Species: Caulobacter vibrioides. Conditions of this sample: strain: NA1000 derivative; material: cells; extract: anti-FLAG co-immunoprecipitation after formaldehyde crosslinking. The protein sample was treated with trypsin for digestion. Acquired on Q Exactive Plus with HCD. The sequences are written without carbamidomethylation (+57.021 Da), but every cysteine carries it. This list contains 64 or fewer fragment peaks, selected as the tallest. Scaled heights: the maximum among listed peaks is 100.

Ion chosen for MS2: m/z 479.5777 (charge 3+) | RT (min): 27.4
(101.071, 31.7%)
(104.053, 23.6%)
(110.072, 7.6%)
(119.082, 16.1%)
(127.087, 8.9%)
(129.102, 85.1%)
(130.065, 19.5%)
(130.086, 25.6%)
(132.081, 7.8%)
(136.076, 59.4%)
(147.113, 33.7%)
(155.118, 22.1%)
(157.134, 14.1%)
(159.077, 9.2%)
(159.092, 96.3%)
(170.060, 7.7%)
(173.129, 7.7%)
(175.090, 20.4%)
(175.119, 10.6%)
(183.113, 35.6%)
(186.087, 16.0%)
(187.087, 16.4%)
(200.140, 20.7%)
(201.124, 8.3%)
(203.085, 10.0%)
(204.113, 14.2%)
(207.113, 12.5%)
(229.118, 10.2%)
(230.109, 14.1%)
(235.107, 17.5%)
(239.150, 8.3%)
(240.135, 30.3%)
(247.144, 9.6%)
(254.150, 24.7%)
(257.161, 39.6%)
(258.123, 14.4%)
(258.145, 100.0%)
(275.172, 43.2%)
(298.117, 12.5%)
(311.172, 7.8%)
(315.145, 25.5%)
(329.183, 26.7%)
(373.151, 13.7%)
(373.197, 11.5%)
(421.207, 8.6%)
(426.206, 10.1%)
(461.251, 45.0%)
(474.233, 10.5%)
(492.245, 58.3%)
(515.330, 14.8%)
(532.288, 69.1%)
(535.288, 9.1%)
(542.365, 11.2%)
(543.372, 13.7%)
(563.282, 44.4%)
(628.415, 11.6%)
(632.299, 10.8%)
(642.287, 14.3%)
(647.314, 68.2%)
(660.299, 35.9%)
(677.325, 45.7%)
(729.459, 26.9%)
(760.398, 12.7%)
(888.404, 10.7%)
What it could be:
1) KEAYANLDAWQK (very high, 99%)
Modified residues: none
Elemental formula: C65H97N17O20
Monoisotopic mass: 1435.7096 Da
Explained intensity: 70%
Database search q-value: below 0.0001
Source protein: Acetyl-coenzyme A carboxylase carboxyl transferase subunit alpha (accA, B8H2N7)
Residues: 50-61
Species: Caulobacter vibrioides
Neutral mass: 1435.711 Da
Order not shown by the fragments: K1-E2
Labelled peaks:
(101.071, 31.7%) [imm. Q]
(104.053, 23.6%) [unknown]
(110.072, 7.6%) [unknown]
(119.082, 16.1%) [unknown]
(127.087, 8.9%) [unknown]
(129.102, 85.1%) [y1-H2O]
(130.065, 19.5%) [unknown]
(130.086, 25.6%) [y1-NH3]
(132.081, 7.8%) [unknown]
(136.076, 59.4%) [imm. Y]
(147.113, 33.7%) [y1]
(155.118, 22.1%) [unknown]
(157.134, 14.1%) [unknown]
(159.077, 9.2%) [unknown]
(159.092, 96.3%) [imm. W]
(170.060, 7.7%) [unknown]
(173.129, 7.7%) [unknown]
(175.090, 20.4%) [unknown]
(175.119, 10.6%) [unknown]
(183.113, 35.6%) [unknown]
(186.087, 16.0%) [internal AN]
(187.087, 16.4%) [unknown]
(200.140, 20.7%) [unknown]
(201.124, 8.3%) [internal LD-CO]
(203.085, 10.0%) [unknown]
(204.113, 14.2%) [unknown]
(207.113, 12.5%) [internal AY-CO]
(229.118, 10.2%) [internal LD]
(230.109, 14.1%) [unknown]
(235.107, 17.5%) [internal AY]
(239.150, 8.3%) [unknown]
(240.135, 30.3%) [b2-H2O]
(247.144, 9.6%) [unknown]
(254.150, 24.7%) [unknown]
(257.161, 39.6%) [y2-H2O]
(258.123, 14.4%) [internal AW]
(258.145, 100.0%) [b2]
(275.172, 43.2%) [y2]
(298.117, 12.5%) [unknown]
(311.172, 7.8%) [b3-H2O]
(315.145, 25.5%) [internal WQ]
(329.183, 26.7%) [b3]
(373.151, 13.7%) [internal DAW]
(373.197, 11.5%) [unknown]
(421.207, 8.6%) [unknown]
(426.206, 10.1%) [unknown]
(461.251, 45.0%) [y3]
(474.233, 10.5%) [b4-H2O]
(492.245, 58.3%) [b4]
(515.330, 14.8%) [unknown]
(532.288, 69.1%) [y4]
(535.288, 9.1%) [a5]
(542.365, 11.2%) [unknown]
(543.372, 13.7%) [unknown]
(563.282, 44.4%) [b5]
(628.415, 11.6%) [unknown]
(632.299, 10.8%) [unknown]
(642.287, 14.3%) [unknown]
(647.314, 68.2%) [y5]
(660.299, 35.9%) [b6-NH3]
(677.325, 45.7%) [b6]
(729.459, 26.9%) [unknown]
(760.398, 12.7%) [y6]
(888.404, 10.7%) [b8-NH3]